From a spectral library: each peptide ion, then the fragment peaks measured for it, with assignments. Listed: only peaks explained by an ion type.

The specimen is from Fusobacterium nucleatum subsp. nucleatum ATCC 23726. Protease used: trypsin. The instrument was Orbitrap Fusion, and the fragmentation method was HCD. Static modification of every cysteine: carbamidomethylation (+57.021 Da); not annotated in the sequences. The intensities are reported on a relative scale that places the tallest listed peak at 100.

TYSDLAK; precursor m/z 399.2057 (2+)
86.096 100 immonium L/I
88.039 13 immonium D
129.102 56 y1-18
130.086 39 y1-17
136.076 71 immonium Y
147.113 50 y1
185.056 30 internal SD-18
203.067 15 internal SD
218.150 17 y2
237.124 48 a2
258.145 12 y5-18^2+
316.151 13 internal SDL
331.235 7 y3
533.294 9 y5
Confidence: 98%

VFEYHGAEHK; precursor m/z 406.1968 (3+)
120.081 100 immonium F
129.103 57 y1-18
130.087 34 y1-17
136.076 28 immonium Y
147.113 54 y1
219.150 19 a2
249.124 31 internal FE-28
266.162 19 y2-18
267.110 9 internal EH
273.136 9 internal YH-28
277.119 22 internal FE
284.173 17 y2
301.131 14 internal YH
330.666 14 y6-18^2+
339.671 15 y6^2+
367.174 13 b6^2+
395.169 32 internal HGAE
523.264 11 y5-18
541.275 26 y5
678.334 14 y6
Confidence: 99%